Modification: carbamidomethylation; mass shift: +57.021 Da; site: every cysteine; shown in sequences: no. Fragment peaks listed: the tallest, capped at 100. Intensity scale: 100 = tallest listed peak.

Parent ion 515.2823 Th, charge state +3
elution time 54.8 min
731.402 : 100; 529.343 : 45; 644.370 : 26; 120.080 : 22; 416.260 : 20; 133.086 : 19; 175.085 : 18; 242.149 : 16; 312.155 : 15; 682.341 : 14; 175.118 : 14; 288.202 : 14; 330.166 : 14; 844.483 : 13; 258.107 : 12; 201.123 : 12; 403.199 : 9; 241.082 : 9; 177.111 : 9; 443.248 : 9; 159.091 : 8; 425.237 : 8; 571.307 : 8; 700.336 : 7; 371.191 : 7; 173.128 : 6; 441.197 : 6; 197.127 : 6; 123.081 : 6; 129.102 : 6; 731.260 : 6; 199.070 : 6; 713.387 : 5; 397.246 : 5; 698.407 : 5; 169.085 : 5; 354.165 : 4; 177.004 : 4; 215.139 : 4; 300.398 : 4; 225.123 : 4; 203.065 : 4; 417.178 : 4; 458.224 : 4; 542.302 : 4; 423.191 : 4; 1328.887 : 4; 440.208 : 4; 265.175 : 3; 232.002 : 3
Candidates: {"ESLLQEISDLQLR": 0.99}
Chemical formula: C66H114N18O24
Share of listed intensity explained: 66%
Cleavages seen: 10 of 12
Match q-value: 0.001
Observed mass: 1542.825 Da
Matched peaks:
mz,ion
173.128,int(SL-CO)
175.118,y1
199.070,b2-H2O
201.123,int(SL)
203.065,int(SD)
242.149,int(LQ)
258.107,int(QE)
265.175,y4++
288.202,y2
312.155,b3-H2O
330.166,b3
371.191,int(LQE)
416.260,y3
425.237,b4-H2O
443.248,b4
458.224,int(QEIS)
529.343,y4
571.307,b5
644.370,y5
682.341,b6-H2O
713.387,y6-H2O
731.402,y6
844.483,y7

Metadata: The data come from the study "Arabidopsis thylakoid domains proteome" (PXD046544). Species sampled: Arabidopsis thaliana. Thylakoids from rosettes solubilised with digitonin, fractions pelleted by differential centrifugation; short SDS-PAGE, in-gel trypsin digestion; C18 nanoLC 60 min gradient, Q Exactive HF data-dependent MS/MS, iRT peptides spiked. Recorded for this sample: strain: Col-0; genotype: wild type; material: thylakoid grana fraction. The peptides come from proteins digested with trypsin. Note that fragmentation was by HCD.